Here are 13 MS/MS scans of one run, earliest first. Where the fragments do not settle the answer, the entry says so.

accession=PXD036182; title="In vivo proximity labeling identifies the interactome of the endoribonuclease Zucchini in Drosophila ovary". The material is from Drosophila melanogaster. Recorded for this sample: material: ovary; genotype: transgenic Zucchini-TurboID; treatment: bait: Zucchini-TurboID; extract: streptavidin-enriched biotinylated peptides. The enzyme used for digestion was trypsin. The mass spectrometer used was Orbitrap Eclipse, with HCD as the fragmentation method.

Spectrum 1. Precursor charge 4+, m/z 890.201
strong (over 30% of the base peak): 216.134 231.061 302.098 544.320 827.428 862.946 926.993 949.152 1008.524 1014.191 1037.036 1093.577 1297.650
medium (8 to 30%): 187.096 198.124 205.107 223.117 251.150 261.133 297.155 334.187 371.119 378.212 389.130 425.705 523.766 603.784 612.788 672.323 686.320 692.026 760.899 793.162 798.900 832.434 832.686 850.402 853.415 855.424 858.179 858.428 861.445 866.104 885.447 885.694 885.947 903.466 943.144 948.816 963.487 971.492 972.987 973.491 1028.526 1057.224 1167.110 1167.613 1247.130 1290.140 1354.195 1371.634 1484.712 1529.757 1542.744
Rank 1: DDASKPVHLTC(+57.02)FIGYKAGMTHIVREADRPGSK as its M+1 isotope (confidence 99%)
Matched peaks:
| m/z | ion |
|---|---|
| 216.13 | y2-H2O |
| 231.06 | b2 |
| 251.15 | int. HL |
| 302.10 | b3 |
| 334.19 | int. PVH |
| 371.12 | b4-H2O |
| 389.13 | b4 |
| 425.71 | b8++ |
| 523.77 | b10-H2O++ |
| 544.32 | y5 |
| 603.78 | b11-H2O++ |
| 612.79 | b11++ |
| 686.32 | b12++ |
| 827.43 | y15++ |
| 832.43 | y30++++ |
| 832.69 | y30++++ iso1 |
| 850.40 | b8 |
| 862.95 | y16++ |
| 885.45 | prec-H2O++++ |
| 885.69 | prec-NH3++++ |
| 885.95 | prec-NH3++++ iso1 |
| 926.99 | y17++ |
| 943.14 | b25+++ |
| 948.82 | y25+++ |
| 949.15 | y25+++ iso1 |
| 963.49 | b9 |
| 1008.52 | y18++ |
| 1014.19 | y27+++ |
| 1028.53 | y19-NH3++ |
| 1037.04 | y19++ |
| 1093.58 | y20++ |
| 1167.11 | y21++ |
| 1167.61 | y21++ iso1 |
| 1247.13 | y22++ |
| 1297.65 | y23++ |
| 1354.20 | y24++ |
| 1371.63 | b12 |
| 1484.71 | b13 |

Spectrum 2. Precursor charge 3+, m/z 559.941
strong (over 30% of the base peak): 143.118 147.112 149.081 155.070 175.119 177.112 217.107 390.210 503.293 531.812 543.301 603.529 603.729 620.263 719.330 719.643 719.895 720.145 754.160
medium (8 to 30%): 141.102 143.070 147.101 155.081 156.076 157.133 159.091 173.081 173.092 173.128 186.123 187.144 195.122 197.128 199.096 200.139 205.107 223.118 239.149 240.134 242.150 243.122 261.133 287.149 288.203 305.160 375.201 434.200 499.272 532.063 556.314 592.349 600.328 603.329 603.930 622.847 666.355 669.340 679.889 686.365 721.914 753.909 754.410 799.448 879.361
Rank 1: K(+57.02)LC(+57.02)LNIC(+57.02)VGESGDR (confidence 50%); or (+57.02)-KLC(+57.02)LNIC(+57.02)VGESGDR (confidence 35%)
Localization is not certain.
Matched peaks (first sequence):
| m/z | ion |
|---|---|
| 141.10 | b2-H2O++ |
| 175.12 | y1 |
| 434.20 | y4 |
| 620.26 | y6 |
| 669.34 | b5-NH3 |
| 686.37 | b5 |
| 719.33 | y7 |
| 799.45 | b6 |
| 879.36 | y8 |

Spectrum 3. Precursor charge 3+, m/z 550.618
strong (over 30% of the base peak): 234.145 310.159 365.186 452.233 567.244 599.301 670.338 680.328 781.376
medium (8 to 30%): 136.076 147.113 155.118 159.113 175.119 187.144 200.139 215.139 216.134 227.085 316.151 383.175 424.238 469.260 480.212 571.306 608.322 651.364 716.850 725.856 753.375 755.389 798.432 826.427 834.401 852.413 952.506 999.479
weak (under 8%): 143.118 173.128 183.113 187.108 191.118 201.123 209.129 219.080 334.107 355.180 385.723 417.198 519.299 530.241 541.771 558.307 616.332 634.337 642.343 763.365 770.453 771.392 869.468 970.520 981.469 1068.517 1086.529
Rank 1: AKPK(+226.08)FATLSDMSK (confidence 90%)
Matched peaks:
| m/z | ion |
|---|---|
| 147.11 | y1 |
| 173.13 | int. LS-CO |
| 183.11 | b2-NH3 |
| 187.14 | int. TL-CO |
| 200.14 | b2 |
| 201.12 | int. LS |
| 215.14 | int. TL |
| 216.13 | y2-H2O |
| 219.08 | int. MS |
| 234.15 | y2 |
| 316.15 | int. LSD |
| 334.11 | int. SDM |
| 365.19 | y3 |
| 417.20 | int. TLSD |
| 424.24 | int. PK(+226.08)-CO |
| 452.23 | int. PK(+226.08) |
| 480.21 | y4 |
| 567.24 | y5 |
| 599.30 | int. PK(+226.08)F |
| 634.34 | b4-NH3 |
| 651.36 | b4 |
| 670.34 | int. PK(+226.08)FA |
| 680.33 | y6 |
| 716.85 | y11-H2O++ |
| 725.86 | y11++ |
| 763.37 | y7-H2O |
| 771.39 | int. PK(+226.08)FAT |
| 781.38 | y7 |
| 798.43 | b5 |
| 834.40 | y8-H2O |
| 852.41 | y8 |
| 869.47 | b6 |
| 952.51 | b7-H2O |
| 970.52 | b7 |
| 981.47 | y9-H2O |
| 999.48 | y9 |

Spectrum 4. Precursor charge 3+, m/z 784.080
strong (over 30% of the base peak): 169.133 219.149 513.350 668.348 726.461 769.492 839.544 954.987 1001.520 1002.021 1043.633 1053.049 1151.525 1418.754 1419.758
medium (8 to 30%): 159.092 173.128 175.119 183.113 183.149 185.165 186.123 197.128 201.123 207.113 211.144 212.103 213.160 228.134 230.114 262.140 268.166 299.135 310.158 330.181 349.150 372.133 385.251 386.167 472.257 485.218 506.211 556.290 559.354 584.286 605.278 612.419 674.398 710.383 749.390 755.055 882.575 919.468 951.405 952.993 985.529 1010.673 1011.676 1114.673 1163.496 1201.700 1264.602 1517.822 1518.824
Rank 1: LSFPGGC(+57.02)LVGC(+57.02)SAGFLNVPRIK as its M+1 isotope (confidence 99%)
Matched peaks:
| m/z | ion |
|---|---|
| 173.13 | a2 |
| 183.11 | b2-H2O |
| 201.12 | b2 |
| 212.10 | int. PGG |
| 330.18 | b3-H2O |
| 372.13 | int. PGGC(+57.02) |
| 485.22 | int. PGGC(+57.02)L |
| 513.35 | y4 |
| 584.29 | int. PGGC(+57.02)LV |
| 612.42 | y5 |
| 726.46 | y6 |
| 839.54 | y7 |
| 952.99 | y18++ |
| 1001.52 | y19++ |
| 1002.02 | y19++ iso1 |
| 1043.63 | y9 |
| 1114.67 | y10 |
| 1201.70 | y11 |
| 1418.75 | y13 |
| 1419.76 | y13 iso1 |
| 1517.82 | y14 |
| 1518.82 | y14 iso1 |

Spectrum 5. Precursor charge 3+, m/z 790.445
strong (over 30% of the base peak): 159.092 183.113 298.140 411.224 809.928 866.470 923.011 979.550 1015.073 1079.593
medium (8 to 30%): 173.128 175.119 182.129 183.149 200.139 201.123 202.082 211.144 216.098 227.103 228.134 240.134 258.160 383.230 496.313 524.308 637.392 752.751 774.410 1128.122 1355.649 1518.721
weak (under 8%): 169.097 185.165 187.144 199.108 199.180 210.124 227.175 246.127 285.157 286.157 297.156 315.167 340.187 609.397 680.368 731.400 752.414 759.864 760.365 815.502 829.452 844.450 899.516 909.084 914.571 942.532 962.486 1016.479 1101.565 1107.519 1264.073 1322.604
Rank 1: IPEALIIASTAGIETLNRTQTR as its M+1 isotope (confidence 90%)
Matched peaks:
| m/z | ion |
|---|---|
| 175.12 | y1 |
| 183.15 | a2 |
| 199.11 | int. PE-CO |
| 199.18 | int. LI-CO |
| 200.14 | int. LN-CO |
| 211.14 | b2 |
| 227.10 | int. PE |
| 227.18 | int. LI |
| 228.13 | int. LN |
| 298.14 | int. PEA |
| 340.19 | b3 |
| 383.23 | a4 |
| 411.22 | b4 |
| 496.31 | a5 |
| 524.31 | b5 |
| 609.40 | a6 |
| 637.39 | b6 |
| 680.37 | y12++ |
| 752.41 | y21+++ |
| 752.75 | y21+++ iso1 |
| 774.41 | y14++ |
| 809.93 | y15++ |
| 866.47 | y16++ |
| 923.01 | y17++ |
| 979.55 | y18++ |
| 1015.07 | y19++ |
| 1079.59 | y20++ |
| 1101.57 | y9-NH3 |
| 1128.12 | y21++ |

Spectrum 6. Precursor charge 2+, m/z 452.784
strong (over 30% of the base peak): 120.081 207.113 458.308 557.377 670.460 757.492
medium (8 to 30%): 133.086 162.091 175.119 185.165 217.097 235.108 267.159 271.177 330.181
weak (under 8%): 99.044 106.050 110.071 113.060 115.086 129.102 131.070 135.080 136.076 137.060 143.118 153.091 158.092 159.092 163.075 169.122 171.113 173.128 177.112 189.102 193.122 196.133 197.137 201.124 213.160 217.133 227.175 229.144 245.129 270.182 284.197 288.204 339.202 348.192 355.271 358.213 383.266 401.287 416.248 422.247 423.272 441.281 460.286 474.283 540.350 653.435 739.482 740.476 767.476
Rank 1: FSLVGLLR (confidence 99%)
Matched peaks:
| m/z | ion |
|---|---|
| 120.08 | imm(F) |
| 143.12 | int. GL-CO |
| 158.09 | y1-NH3 |
| 171.11 | int. GL |
| 173.13 | int. SL-CO |
| 175.12 | y1 |
| 185.17 | int. LV-CO |
| 201.12 | int. SL |
| 207.11 | a2 |
| 213.16 | int. LV |
| 217.10 | b2-H2O |
| 227.18 | int. LL |
| 235.11 | b2 |
| 270.18 | int. LVG |
| 271.18 | y2-NH3 |
| 284.20 | int. GLL |
| 288.20 | y2 |
| 330.18 | b3-H2O |
| 348.19 | b3 |
| 383.27 | int. LVGL |
| 401.29 | y3 |
| 441.28 | y4-NH3 |
| 458.31 | y4 |
| 540.35 | y5-NH3 |
| 557.38 | y5 |
| 653.44 | y6-NH3 |
| 670.46 | y6 |
| 739.48 | y7-H2O |
| 757.49 | y7 |

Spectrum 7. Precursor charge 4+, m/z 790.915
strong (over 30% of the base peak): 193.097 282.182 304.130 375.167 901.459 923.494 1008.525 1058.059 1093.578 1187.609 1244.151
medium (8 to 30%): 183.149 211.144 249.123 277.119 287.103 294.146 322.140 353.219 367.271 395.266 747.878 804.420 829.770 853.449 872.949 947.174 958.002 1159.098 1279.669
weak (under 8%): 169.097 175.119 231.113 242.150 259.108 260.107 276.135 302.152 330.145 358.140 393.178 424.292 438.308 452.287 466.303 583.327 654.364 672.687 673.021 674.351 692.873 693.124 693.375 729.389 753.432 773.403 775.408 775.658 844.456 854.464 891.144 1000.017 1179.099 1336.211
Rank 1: (+57.02)-YTAPLAIGMAVTLGHLGTIRYTGASMNPAR (confidence 65%)
Matched peaks:
| m/z | ion |
|---|---|
| 169.10 | int. AP |
| 175.12 | y1 |
| 183.15 | int. PL-CO |
| 193.10 | a1 |
| 211.14 | int. PL |
| 242.15 | int. AIG |
| 260.11 | int. GMA |
| 282.18 | int. APL |
| 294.15 | a2 |
| 302.15 | int. IGM |
| 304.13 | b2-H2O |
| 322.14 | b2 |
| 353.22 | int. APLA |
| 375.17 | b3-H2O |
| 393.18 | b3 |
| 395.27 | int. PLAI |
| 452.29 | int. PLAIG |
| 583.33 | int. PLAIGM |
| 672.69 | y19+++ |
| 673.02 | y19+++ iso1 |
| 674.35 | b6 |
| 692.87 | y27++++ |
| 693.12 | y27++++ iso1 |
| 693.38 | y27++++ iso2 |
| 729.39 | y21+++ |
| 747.88 | y14++ |
| 804.42 | y15++ |
| 829.77 | y24+++ |
| 844.46 | b8 |
| 853.45 | y25+++ |
| 872.95 | y16++ |
| 891.14 | y26+++ |
| 901.46 | y17++ |
| 923.49 | y27+++ |
| 947.17 | y28+++ |
| 958.00 | y18++ |
| 1000.02 | y19-NH3++ |
| 1008.53 | y19++ |
| 1058.06 | y20++ |
| 1093.58 | y21++ |
| 1159.10 | y22++ |
| 1179.10 | y23-NH3++ |
| 1187.61 | y23++ |
| 1244.15 | y24++ |
| 1279.67 | y25++ |
| 1336.21 | y26++ |

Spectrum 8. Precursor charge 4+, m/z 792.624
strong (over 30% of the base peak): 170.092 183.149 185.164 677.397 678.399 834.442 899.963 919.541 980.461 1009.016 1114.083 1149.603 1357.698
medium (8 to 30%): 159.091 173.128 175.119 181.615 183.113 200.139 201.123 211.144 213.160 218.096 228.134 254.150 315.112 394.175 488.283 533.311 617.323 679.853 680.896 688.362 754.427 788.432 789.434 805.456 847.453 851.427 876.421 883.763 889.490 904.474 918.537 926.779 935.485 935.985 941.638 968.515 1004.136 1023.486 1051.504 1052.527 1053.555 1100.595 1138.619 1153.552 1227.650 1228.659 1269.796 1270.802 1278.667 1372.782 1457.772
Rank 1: ASAC(+57.02)EMLVC(+57.02)YARELKEGFAEYAEDVVR as its M+1 isotope (confidence 90%)
Matched peaks:
| m/z | ion |
|---|---|
| 175.12 | y1 |
| 488.28 | y4 |
| 617.32 | y5 |
| 688.36 | y6 |
| 851.43 | y7 |
| 980.46 | y8 |
| 1051.50 | y9 |

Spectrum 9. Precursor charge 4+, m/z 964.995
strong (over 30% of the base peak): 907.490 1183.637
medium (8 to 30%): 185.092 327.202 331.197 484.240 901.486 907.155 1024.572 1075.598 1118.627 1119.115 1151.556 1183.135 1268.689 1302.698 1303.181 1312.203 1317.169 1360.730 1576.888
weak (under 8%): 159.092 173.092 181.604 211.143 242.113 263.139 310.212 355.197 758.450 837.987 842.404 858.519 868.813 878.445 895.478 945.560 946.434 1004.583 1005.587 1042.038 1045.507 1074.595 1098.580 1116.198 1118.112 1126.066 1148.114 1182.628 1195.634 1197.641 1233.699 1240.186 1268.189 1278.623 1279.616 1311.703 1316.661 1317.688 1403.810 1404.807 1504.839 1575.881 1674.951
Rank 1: QDLFNQLIPTFLGNHPNSNVILASAWSSNNFQLR as its M+1 isotope (confidence 30%)
Matched peaks:
| m/z | ion |
|---|---|
| 159.09 | imm(W) |
| 842.40 | b7-NH3 |
| 878.45 | y7 |
| 901.49 | y16-H2O++ |
| 1151.56 | y9 |
| 1317.69 | b11 |

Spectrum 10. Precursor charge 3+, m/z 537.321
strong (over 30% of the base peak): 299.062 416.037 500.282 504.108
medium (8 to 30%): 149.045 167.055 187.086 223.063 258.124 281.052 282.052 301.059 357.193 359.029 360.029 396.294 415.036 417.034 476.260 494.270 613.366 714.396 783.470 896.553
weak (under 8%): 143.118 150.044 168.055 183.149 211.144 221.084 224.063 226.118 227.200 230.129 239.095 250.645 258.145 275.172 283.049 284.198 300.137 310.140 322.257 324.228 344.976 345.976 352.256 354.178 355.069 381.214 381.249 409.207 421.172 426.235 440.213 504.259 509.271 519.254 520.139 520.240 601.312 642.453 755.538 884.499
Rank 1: AWVFPLLGILPQQK (confidence 99%)
Matched peaks:
| m/z | ion |
|---|---|
| 230.13 | a2 |
| 250.65 | y4++ |
| 258.12 | b2 |
| 258.15 | y2-NH3 |
| 275.17 | y2 |
| 284.20 | int. LLG |
| 324.23 | int. PLL |
| 354.18 | int. PQQ |
| 357.19 | b3 |
| 381.25 | int. PLLG |
| 500.28 | y4 |
| 504.26 | b4 |
| 601.31 | b5 |
| 613.37 | y5 |
| 714.40 | b6 |
| 783.47 | y7 |
| 884.50 | b8 |
| 896.55 | y8 |

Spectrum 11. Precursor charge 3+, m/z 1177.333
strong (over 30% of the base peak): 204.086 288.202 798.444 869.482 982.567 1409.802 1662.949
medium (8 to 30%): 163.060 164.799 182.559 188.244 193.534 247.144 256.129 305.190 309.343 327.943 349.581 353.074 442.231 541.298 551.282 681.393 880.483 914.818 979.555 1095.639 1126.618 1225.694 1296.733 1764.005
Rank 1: LPNNKVDVVFVVDINVTPGVLSNLIAPAINDIR as its M+1 isotope (confidence 90%)
Matched peaks:
| m/z | ion |
|---|---|
| 247.14 | int. VF |
| 256.13 | int. TPG |
| 288.20 | y2 |
| 442.23 | int. VDIN |
| 798.44 | y7 |
| 869.48 | y8 |
| 880.48 | b8 |
| 979.56 | b9 |
| 982.57 | y9 |
| 1095.64 | y10 |
| 1126.62 | b10 |
| 1225.69 | b11 |
| 1296.73 | y12 |
| 1409.80 | y13 |
| 1662.95 | y16 |
| 1764.01 | y17 |

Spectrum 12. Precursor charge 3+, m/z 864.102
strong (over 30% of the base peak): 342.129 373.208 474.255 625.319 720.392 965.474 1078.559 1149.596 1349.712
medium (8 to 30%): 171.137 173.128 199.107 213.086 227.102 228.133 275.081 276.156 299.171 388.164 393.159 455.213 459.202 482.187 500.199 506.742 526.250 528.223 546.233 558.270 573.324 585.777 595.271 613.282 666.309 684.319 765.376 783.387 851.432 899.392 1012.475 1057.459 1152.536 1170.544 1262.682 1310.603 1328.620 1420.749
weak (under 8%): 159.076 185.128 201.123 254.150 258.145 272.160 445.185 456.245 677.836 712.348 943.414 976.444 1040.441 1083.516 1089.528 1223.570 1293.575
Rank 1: SAPDEIAVC(+57.02)NLASIALNMFVTPEK (confidence 99%)
Matched peaks:
| m/z | ion |
|---|---|
| 159.08 | b2 |
| 173.13 | int. SI-CO |
| 185.13 | int. IA |
| 199.11 | int. TP |
| 201.12 | int. SI |
| 213.09 | int. PD |
| 227.10 | int. PE |
| 228.13 | a3 |
| 254.15 | int. LAS-H2O |
| 258.15 | y2-H2O |
| 272.16 | int. LAS |
| 275.08 | int. C(+57.02)N |
| 276.16 | y2 |
| 299.17 | int. NLA |
| 342.13 | int. PDE |
| 373.21 | y3 |
| 388.16 | int. C(+57.02)NL |
| 393.16 | int. NMF |
| 445.19 | int. AVC(+57.02)N |
| 455.21 | int. PDEI |
| 456.25 | y4-H2O |
| 459.20 | int. C(+57.02)NLA |
| 474.26 | y4 |
| 482.19 | b5-H2O |
| 500.20 | b5 |
| 526.25 | int. PDEIA |
| 573.32 | y5 |
| 595.27 | b6-H2O |
| 613.28 | b6 |
| 625.32 | int. PDEIAV |
| 666.31 | b7-H2O |
| 684.32 | b7 |
| 720.39 | y6 |
| 765.38 | b8-H2O |
| 783.39 | b8 |
| 851.43 | y7 |
| 943.41 | b9 |
| 965.47 | y8 |
| 1040.44 | b10-NH3 |
| 1057.46 | b10 |
| 1078.56 | y9 |
| 1149.60 | y10 |
| 1152.54 | b11-H2O |
| 1170.54 | b11 |
| 1223.57 | b12-H2O |
| 1262.68 | y11 |
| 1310.60 | b13-H2O |
| 1328.62 | b13 |
| 1349.71 | y12 |
| 1420.75 | y13 |

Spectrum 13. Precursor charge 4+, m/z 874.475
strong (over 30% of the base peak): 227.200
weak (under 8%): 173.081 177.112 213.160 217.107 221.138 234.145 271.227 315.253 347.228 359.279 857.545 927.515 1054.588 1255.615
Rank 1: IVAPPERKYSVWIGGSILASLSTFQQMWISK as its M+2 isotope (confidence 60%)
Matched peaks:
| m/z | ion |
|---|---|
| 213.16 | b2 |
| 234.15 | y2 |
| 347.23 | y3 |
| 927.52 | b17++ |
| 1255.62 | y10 |